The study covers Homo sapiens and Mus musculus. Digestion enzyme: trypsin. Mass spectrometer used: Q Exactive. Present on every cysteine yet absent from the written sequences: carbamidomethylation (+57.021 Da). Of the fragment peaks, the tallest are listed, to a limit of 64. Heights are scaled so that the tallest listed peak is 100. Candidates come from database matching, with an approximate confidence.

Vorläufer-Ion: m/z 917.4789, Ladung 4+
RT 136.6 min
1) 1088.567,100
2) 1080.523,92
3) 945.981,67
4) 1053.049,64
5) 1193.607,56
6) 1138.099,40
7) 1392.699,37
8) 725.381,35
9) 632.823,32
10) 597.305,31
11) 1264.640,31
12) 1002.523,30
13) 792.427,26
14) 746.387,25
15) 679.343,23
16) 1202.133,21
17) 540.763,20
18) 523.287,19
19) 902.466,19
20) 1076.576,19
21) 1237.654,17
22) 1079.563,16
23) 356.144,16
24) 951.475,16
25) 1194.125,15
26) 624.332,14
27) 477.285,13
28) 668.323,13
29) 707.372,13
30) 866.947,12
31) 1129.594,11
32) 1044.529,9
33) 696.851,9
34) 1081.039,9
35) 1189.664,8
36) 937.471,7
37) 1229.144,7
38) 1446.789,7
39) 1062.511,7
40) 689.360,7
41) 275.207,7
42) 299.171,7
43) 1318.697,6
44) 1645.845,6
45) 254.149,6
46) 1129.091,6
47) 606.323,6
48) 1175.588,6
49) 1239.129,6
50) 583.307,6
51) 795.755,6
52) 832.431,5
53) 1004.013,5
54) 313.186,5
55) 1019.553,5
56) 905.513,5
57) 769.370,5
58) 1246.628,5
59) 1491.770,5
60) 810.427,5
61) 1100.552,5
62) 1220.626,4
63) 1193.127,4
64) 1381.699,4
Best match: (-17.03)-QSKPVTTPEEIAQVATISANGDKEIGNIISDAMKK
Certainty: 99%
Chemical formula: C157H264N42O56S
Calculated monoisotopic mass: 3665.8822 Da
Intensity explained: 93%
Cleavages seen: 24 of 34
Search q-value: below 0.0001
Organism: Homo sapiens
Assigned peaks:
1) 1088.567,100 "y21^2+"
2) 1080.523,92 "b10"
3) 945.981,67 "y18^2+"
4) 1053.049,64 "y20^2+"
5) 1193.607,56 "b11"
6) 1138.099,40 "y22^2+"
7) 1392.699,37 "b13"
8) 725.381,35 "b7"
9) 632.823,32 "b12^2+"
10) 597.305,31 "b11^2+"
11) 1264.640,31 "b12"
12) 1002.523,30 "y19^2+"
13) 792.427,26 "y7"
14) 746.387,25 "b14^2+"
15) 679.343,23 "y6"
16) 1202.133,21 "y23^2+"
17) 540.763,20 "b10^2+"
18) 523.287,19 "b5"
19) 902.466,19 "y17^2+"
20) 1076.576,19 "y10"
21) 1237.654,17 "y24^2+"
22) 1079.563,16 "y21-18^2+"
23) 356.144,16 "internal PEE"
24) 951.475,16 "b9"
25) 1194.125,15 "?"
26) 624.332,14 "b6"
27) 477.285,13 "y4"
28) 668.323,13 "internal PEEIAQ"
29) 707.372,13 "b7-18"
30) 866.947,12 "y16^2+"
31) 1129.594,11 "y22-17^2+"
32) 1044.529,9 "b21-18^2+"
33) 696.851,9 "b13^2+"
34) 1081.039,9 "?"
35) 1189.664,8 "y11"
36) 937.471,7 "y18-17^2+"
37) 1229.144,7 "y24-17^2+"
38) 1446.789,7 "y13"
39) 1062.511,7 "b10-18"
40) 689.360,7 "?"
41) 275.207,7 "y2"
42) 299.171,7 "a3"
43) 1318.697,6 "y12"
44) 1645.845,6 "b16-18"
45) 254.149,6 "?"
46) 1129.091,6 "y22-18^2+"
47) 606.323,6 "b6-18"
48) 1175.588,6 "b11-18"
49) 1239.129,6 "?"
50) 583.307,6 "?"
51) 795.755,6 "?"
52) 832.431,5 "b16^2+"
53) 1004.013,5 "?"
54) 313.186,5 "internal SKP"
55) 1019.553,5 "y9"
56) 905.513,5 "y8"
57) 769.370,5 "?"
58) 1246.628,5 "b12-18"
59) 1491.770,5 "b14"
60) 810.427,5 "?"
61) 1100.552,5 "?"
62) 1220.626,4 "?"
63) 1193.127,4 "y23-18^2+"
64) 1381.699,4 "b27^2+"